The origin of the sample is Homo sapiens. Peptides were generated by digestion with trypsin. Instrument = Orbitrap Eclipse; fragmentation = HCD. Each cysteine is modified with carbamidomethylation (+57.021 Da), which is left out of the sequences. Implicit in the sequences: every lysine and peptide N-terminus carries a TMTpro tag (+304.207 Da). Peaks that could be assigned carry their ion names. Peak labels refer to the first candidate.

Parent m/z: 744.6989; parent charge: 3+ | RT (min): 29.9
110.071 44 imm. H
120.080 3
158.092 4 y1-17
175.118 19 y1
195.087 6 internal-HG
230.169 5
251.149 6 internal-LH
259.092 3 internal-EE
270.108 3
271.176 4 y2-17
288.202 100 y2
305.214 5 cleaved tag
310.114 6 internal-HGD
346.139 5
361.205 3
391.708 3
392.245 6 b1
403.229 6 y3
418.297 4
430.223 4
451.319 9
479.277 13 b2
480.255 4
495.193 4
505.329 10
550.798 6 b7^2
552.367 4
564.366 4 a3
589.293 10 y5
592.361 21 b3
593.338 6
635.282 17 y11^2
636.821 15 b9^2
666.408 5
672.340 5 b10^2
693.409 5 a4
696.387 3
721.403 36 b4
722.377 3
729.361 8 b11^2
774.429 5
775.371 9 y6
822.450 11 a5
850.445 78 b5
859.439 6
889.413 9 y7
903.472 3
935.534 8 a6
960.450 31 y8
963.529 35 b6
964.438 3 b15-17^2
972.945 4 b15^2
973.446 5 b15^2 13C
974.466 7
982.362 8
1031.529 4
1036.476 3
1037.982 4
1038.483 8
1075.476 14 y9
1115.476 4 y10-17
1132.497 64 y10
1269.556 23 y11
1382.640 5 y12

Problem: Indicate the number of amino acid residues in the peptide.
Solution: Number of residues: 17.

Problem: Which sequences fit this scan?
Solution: SSLEELHGDANWGEDLR (high)

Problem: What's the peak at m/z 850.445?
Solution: You are looking at b5 at m/z 850.445, which corresponds to the first 5 residues (SSLEE), charge 1+.